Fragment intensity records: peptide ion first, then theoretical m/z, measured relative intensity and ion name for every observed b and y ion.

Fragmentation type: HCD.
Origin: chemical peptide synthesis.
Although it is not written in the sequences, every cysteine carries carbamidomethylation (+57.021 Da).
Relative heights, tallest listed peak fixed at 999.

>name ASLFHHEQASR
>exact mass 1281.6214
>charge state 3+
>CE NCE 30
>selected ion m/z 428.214
     Ion m/z      rel_int   annotation
--------------------------------------
     159.076          201           b2
     175.119          149           y1
     262.151           73           y2
     333.188          157           y3
     364.178          418       y6(2+)
     419.229           67           b4
     432.707          999       y7(2+)
     461.247          180           y4
     506.241          709       y8(2+)
     562.783          469       y9(2+)
     590.289          434           y5
     606.299          648      y10(2+)
     727.348          919           y6
     864.407          144           y7

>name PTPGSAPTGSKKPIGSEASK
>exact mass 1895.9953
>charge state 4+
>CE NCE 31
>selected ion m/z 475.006
     Ion m/z      rel_int   annotation
--------------------------------------
     147.113           94           y1
     199.108          409           b2
     234.145           48           y2
     394.711          142       y8(2+)
     458.759           81       y9(2+)
     462.924          238      y14(3+)
     511.251          115           b6
     534.621           53      y17(3+)
     555.293           49      b18(3+)
     555.301           49      b12(2+)
     566.972          999      y18(3+)
     578.278          129           y6
     594.833          129      y12(2+)
     645.357          132      y13(2+)
     693.883          326      y14(2+)
     729.402           82      y15(2+)
     772.918          103      y16(2+)
     788.415          299           y8
     801.428          265      y17(2+)

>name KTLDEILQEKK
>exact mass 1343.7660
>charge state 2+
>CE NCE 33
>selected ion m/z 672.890
     Ion m/z      rel_int   annotation
--------------------------------------
     147.113          378           y1
     230.150          207           b2
     275.208          511           y2
     343.234           77           b3
     404.250          256           y3
     458.261          248           b4
     532.309          278           y4
     587.304          150           b5
     608.843          203      y10(2+)
     645.393          548           y5
     700.388          350           b6
     758.477          298           y6
     813.472          293           b7
     887.520          495           y7
     941.530          178           b8
    1002.547          770           y8
    1070.573          305           b9
    1115.631          999           y9
    1198.668          277          b10
    1216.678          885          y10

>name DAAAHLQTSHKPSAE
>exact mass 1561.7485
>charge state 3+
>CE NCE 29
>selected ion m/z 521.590
     Ion m/z      rel_int   annotation
--------------------------------------
     148.060          575           y1
     187.071          702           b2
     219.098           89           y2
     258.108          357           b3
     306.130            8           y3
     329.146           59           b4
     334.672          127       y6(2+)
     354.177           30       b7(2+)
     378.188           66       y7(2+)
     403.182          322           y4
     404.701           21       b8(2+)
     428.712           53       y8(2+)
     466.204           83           b5
     492.741           33       y9(2+)
     516.747           40      b10(2+)
     531.277          173           y5
     549.283          210      y10(2+)
     579.289           71           b6
     580.794           83      b11(2+)
     617.812          529      y11(2+)
     629.320           21      b12(2+)
     653.331          539      y12(2+)
     668.336          142           y6
     672.836           47      b13(2+)
     688.849          999      y13(2+)
     707.347           61           b7
     708.355          220      b14(2+)
     724.368           53      y14(2+)
     755.368           63           y7
     808.395           33           b8
     856.416           59           y8
     895.427           23           b9
     984.474           41           y9
    1032.486            9          b10
    1097.559           31          y10

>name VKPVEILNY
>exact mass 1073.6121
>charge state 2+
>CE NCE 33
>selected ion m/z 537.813
     Ion m/z      rel_int   annotation
--------------------------------------
     182.081          999           y1
     228.171          416           b2
     277.171           36       b5(2+)
     296.124          666           y2
     325.223           47           b3
     333.713           29       b6(2+)
     409.208           90           y3
     424.292           42           b4
     522.292           40           y4
     553.334          417           b5
     666.419          727           b6
     779.503          348           b7
     847.456          135           y7
     893.545          219           b8
     975.551           44           y8

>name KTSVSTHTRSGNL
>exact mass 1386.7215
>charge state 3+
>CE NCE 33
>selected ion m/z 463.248
     Ion m/z      rel_int   annotation
--------------------------------------
     132.102          981           y1
     392.707          255       y7(2+)
     443.230          107       y8(2+)
     486.746          367       y9(2+)
     546.299          169           y5
     571.799          150      b11(2+)
     579.797          578      y11(2+)
     628.821          302      b12(2+)
     630.321          999      y12(2+)
     647.347          491           y6
     784.406          257           y7
     885.454          134           y8
     972.486          210           y9

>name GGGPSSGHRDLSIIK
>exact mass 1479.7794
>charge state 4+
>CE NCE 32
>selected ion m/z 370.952
     Ion m/z      rel_int   annotation
--------------------------------------
     115.050          288           b2
     147.113          999           y1
     172.072           52           b3
     187.144           21       y3(2+)
     260.197          250           y2
     327.866           20       y8(3+)
     346.873           28       y9(3+)
     373.281           49           y3
     375.884           40      y10(3+)
     404.895          174      y11(3+)
     422.766           30       y7(2+)
     437.246          291      y12(3+)
     456.253           22      y13(3+)
     460.313           30           y4
     491.296           55       y8(2+)
     519.806          161       y9(2+)
     554.760           22      b12(2+)
     563.322          270      y10(2+)
     573.397           15           y5
     606.838          481      y11(2+)
     655.365           51      y12(2+)

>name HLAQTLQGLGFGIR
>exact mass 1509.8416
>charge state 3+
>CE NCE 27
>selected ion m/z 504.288
     Ion m/z      rel_int   annotation
--------------------------------------
     175.119           46           y1
     225.627           24       b4(2+)
     246.650            8       y4(2+)
     251.150           88           b2
     275.161           15       y5(2+)
     276.150          115       b5(2+)
     288.203            8           y2
     322.187           38           b3
     331.703           30       y6(2+)
     332.692          124       b6(2+)
     345.224          185           y3
     396.722           46       b7(2+)
     424.243           61       y8(2+)
     425.233          240       b8(2+)
     450.246          157           b4
     480.785            7       y9(2+)
     481.775           15       b9(2+)
     492.293          177           y4
     510.285           15      b10(2+)
     549.314          999           y5
     551.294          790           b5
     662.398          139           y6
     664.378          356           b6
     719.420          933           y7
     792.436           79           b7
     847.478          757           y8
     849.458          345           b8
     960.562           17           y9
    1019.563           26          b10

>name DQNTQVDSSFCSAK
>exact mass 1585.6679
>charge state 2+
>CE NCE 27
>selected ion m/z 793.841
     Ion m/z      rel_int   annotation
--------------------------------------
     147.113           96           y1
     218.150          112           y2
     244.093          999           b2
     305.182          271           y3
     358.136          335           b3
     459.183          388           b4
     465.213          249           y4
     612.281          218           y5
     699.313          341           y6
     786.345          616           y7
     901.372          231           y8
    1000.440          191           y9
    1128.499          957          y10
    1229.547          690          y11
    1343.590          798          y12

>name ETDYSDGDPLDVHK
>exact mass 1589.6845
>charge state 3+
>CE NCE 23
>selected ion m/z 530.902
     Ion m/z      rel_int   annotation
--------------------------------------
     147.113           21           y1
     192.124            2       y3(2+)
     231.098           29           b2
     249.637            5       y4(2+)
     284.172           23           y2
     346.124           12           b3
     354.706          252       y6(2+)
     383.240           20           y3
     412.219           13       y7(2+)
     440.730          114       y8(2+)
     498.243          234       y9(2+)
     509.188            8           b4
     541.759          999      y10(2+)
     596.220            3           b5
     611.351           21           y5
     623.291          233      y11(2+)
     680.804          273      y12(2+)
     708.404          201           y6
     711.247            7           b6
     731.328           28      y13(2+)
     768.268            4           b7
     823.431           11           y7
     880.452           31           y8
     883.295           15           b8
     995.479           16           y9
    1082.511           15          y10

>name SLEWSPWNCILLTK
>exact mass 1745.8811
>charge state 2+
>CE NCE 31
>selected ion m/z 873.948
     Ion m/z      rel_int   annotation
--------------------------------------
     147.113           68           y1
     201.123          470           b2
     248.160          171           y2
     330.166          408           b3
     361.245          122           y3
     474.329          121           y4
     516.245          112           b4
     524.286            9       y8(2+)
     572.813          459       y9(2+)
     587.413           42           y5
     603.277          152           b5
     616.329          102      y10(2+)
     709.368           10      y11(2+)
     747.443           77           y6
     861.486          134           y7
     886.409            3           b7
    1000.452            3           b8
    1047.566           89           y8
    1144.618          999           y9
    1160.483            4           b9
    1231.650          461          y10
    1273.567            3          b10
    1417.730          134          y11
    1546.772           35          y12

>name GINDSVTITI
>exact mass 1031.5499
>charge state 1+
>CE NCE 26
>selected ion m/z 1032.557
     Ion m/z      rel_int   annotation
--------------------------------------
     400.183          200           b4
     487.215          264           b5
     586.283          725           b6
     687.331          999           b7
     800.415          829           b8
     901.463          591           b9

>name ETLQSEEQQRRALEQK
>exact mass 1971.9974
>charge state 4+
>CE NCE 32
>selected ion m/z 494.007
     Ion m/z      rel_int   annotation
--------------------------------------
     147.113          112           y1
     231.098           41           b2
     259.153           13       y4(2+)
     275.171           86           y2
     386.223           16       y9(3+)
     404.214           15           y3
     429.237           63      y10(3+)
     472.251          124      y11(3+)
     501.262          999      y12(3+)
     543.948          334      y13(3+)
     578.831           28       y9(2+)
     581.643          163      y14(3+)
     588.335            8           y5
     609.638            9      b15(3+)
     615.326           67      y15(3+)
     643.352           63      y10(2+)
     707.873           71      y11(2+)
     728.861           10      b12(2+)
     751.390          377      y12(2+)
     785.403           11      b13(2+)
     815.419          141      y13(2+)
     871.961            5      y14(2+)